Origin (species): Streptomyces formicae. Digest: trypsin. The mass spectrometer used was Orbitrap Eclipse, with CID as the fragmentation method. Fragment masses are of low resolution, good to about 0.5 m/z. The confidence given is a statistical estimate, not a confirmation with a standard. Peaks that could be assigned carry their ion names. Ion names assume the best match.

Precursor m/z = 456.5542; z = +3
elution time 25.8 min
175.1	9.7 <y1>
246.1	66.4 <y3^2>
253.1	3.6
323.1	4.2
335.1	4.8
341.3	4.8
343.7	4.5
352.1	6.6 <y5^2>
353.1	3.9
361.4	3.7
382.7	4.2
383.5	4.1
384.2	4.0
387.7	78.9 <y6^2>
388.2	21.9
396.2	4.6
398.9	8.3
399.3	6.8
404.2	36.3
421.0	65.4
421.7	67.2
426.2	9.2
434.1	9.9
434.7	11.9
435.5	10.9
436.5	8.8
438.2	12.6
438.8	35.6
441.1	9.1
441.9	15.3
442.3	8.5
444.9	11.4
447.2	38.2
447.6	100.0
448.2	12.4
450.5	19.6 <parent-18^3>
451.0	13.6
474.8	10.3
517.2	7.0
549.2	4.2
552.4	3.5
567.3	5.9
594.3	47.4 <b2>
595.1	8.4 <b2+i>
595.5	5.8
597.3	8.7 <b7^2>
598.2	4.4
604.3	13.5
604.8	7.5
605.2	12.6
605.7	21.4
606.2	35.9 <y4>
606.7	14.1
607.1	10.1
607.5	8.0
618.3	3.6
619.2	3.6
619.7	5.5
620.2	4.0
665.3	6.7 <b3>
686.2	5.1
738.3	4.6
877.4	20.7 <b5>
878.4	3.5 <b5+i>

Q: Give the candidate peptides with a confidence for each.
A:
- [TMTpro]-C[Carbamidomethyl]EAPDC[Carbamidomethyl]RR (very strong, 99%)

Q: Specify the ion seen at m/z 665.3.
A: The signal at m/z 665.3 is annotated b3: the first 3 residues (CEA), charge 1+.

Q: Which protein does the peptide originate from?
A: Zinc finger CGNR domain-containing protein (KY5_1325, A0A291Q4A0), residues 141 to 148.

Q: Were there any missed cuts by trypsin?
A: It contains 1, located after R7.